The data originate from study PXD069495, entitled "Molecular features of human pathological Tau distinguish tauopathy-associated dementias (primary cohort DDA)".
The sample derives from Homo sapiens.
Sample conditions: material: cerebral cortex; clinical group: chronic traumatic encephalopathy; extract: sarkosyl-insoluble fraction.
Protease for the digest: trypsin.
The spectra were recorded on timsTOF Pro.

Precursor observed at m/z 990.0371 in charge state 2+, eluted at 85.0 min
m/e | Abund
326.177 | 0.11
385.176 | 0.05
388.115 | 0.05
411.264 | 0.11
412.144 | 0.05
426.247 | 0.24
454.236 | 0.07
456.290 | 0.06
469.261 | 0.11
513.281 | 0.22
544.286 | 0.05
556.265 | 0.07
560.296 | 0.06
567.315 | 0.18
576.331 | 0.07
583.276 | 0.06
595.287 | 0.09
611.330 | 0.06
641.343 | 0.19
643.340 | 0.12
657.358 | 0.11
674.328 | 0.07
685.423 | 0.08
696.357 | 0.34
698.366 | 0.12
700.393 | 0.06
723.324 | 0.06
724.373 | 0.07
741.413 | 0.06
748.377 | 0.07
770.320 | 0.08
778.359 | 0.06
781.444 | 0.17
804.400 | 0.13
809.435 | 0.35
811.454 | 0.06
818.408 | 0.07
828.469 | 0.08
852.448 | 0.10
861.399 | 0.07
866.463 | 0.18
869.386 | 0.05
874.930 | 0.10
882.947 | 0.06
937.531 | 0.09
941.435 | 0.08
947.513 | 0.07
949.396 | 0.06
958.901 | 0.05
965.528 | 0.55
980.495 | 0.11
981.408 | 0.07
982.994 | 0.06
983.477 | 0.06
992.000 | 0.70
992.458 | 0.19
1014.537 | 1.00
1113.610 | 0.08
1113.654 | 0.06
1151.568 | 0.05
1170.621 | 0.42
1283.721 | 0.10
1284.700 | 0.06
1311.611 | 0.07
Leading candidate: LPDLQEIGVPLYQSPPGR
P(correct): 99%
Elemental formula: C90H143N23O27; Error: +3.7 ppm; Bond coverage: 10 of 17; Organism: Homo sapiens; Precursor neutral mass: 1978.060 Da
Identified fragments:
1014.537: y9
965.528: b9
1170.621: y11
809.435: b7
696.357: b6
426.247: y4
513.281: y5
641.343: y6
567.315: b5
866.463: b8
781.444: a7
804.400: y7
698.366: y13-NH3++
326.177: b3
1283.721: y12
937.531: a9
1113.610: y10
947.513: b9-H2O
583.276: internal PDLQE